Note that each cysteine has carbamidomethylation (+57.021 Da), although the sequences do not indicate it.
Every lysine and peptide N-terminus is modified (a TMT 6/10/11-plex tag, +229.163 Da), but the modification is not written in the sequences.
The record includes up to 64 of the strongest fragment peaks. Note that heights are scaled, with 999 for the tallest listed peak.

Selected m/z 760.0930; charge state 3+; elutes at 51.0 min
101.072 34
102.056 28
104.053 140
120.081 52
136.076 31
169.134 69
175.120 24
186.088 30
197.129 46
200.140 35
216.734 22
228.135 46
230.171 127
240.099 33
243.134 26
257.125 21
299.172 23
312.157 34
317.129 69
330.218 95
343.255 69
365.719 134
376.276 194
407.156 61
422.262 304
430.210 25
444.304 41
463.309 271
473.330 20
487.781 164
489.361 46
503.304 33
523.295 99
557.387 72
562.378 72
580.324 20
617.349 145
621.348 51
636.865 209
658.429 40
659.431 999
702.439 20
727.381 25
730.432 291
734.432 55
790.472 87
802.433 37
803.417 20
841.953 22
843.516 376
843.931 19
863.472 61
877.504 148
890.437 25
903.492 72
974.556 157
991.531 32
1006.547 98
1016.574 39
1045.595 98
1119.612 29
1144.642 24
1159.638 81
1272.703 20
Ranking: {"SSVNLLMANLESMPVSK": 0.99}
Chemical formula: C93[13C]8H174N22[15N]2O30S2 | Precursor error: +4.1 ppm | Matched intensity: 65% | Backbone bonds with an ion: 14 of 16 | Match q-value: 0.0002 | Observed mass: 2277.257 Da
Fragment annotation: 102.056 (imm E); 104.053 (imm M); 169.134 (int. PV-CO); 186.088 (int. AN); 197.129 (int. PV); 200.140 (int. NL-CO); 228.135 (int. NL); 230.171 (whole tag); 243.134 (int. LE); 299.172 (int. ANL); 317.129 (int. MAN); 330.218 (y4²⁺); 376.276 (y1); 430.210 (int. LMAN); 463.309 (y2); 503.304 (b3); 562.378 (y3); 617.349 (b4); 659.431 (y4); 702.439 (a5); 730.432 (b5); 790.472 (y5); 843.516 (b6); 877.504 (y6); 974.556 (b7); 1006.547 (y7); 1045.595 (b8); 1159.638 (b9)

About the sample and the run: The sample analysed here came from Rattus norvegicus. Sample conditions: material: adenohypophysis; multiplexed conditions: negative control and GnRH (gonadorelin) treated. Protein digestion was performed with trypsin. Note that the data were acquired on Q Exactive HF with HCD fragmentation.